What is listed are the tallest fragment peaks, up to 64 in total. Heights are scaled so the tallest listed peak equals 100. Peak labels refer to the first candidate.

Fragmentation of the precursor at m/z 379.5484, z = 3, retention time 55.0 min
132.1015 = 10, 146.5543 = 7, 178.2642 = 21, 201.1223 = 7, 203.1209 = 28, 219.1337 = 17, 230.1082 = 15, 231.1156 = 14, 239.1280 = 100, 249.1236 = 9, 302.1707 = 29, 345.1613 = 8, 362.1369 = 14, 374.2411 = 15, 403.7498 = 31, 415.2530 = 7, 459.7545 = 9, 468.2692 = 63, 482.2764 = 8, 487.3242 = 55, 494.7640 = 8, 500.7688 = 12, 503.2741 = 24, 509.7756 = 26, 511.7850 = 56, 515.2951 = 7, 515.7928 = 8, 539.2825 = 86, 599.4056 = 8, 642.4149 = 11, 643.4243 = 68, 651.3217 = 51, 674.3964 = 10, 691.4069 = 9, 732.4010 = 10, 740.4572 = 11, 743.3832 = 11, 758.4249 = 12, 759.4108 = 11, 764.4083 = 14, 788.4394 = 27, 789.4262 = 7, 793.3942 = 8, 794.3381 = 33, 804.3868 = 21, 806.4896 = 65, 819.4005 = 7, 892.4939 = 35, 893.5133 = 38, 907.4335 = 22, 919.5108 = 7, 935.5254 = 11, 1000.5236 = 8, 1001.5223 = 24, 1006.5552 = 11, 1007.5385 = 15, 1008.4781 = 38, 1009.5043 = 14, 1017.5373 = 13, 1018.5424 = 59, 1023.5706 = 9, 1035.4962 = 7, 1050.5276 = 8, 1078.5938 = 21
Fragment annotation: 132.1015 [y(1) +L], 219.1337 [y(2) +S], 651.3217 [z(5)], 764.4083 [z(6) +I], 892.4939 [z(7) +K], 1007.5385 [z(8) +D], 459.7545 [b(7)++], 503.2741 [b(8)++ +S], 374.2411 [c(3) +LDK], 487.3242 [c(4) +I], 643.4243 [c(5) +R], 806.4896 [c(6) +Y], 403.7498 [c(6)++], 935.5254 [c(7) +E], 468.2692 [c(7)++], 511.7850 [c(8)++ +S], 893.5133 [z(7)+H], 494.7640 [b(8)-NH3++], 642.4149 [c(5)-H], 201.1223 [a(2)]
Top hit: LDKIRYESL
Reliability: confident
Monoisotopic mass: 1135.6237 Da
Precursor mass error: -0.3 ppm

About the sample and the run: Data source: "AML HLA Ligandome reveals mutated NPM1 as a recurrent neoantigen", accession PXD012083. organism=Homo sapiens. The sample: clinical group: acute myeloid leukemia; extract: HLA-bound peptides (immunoprecipitation). Take into account that no protease digestion was applied to these peptides. Peptide fragmentation: EThcD.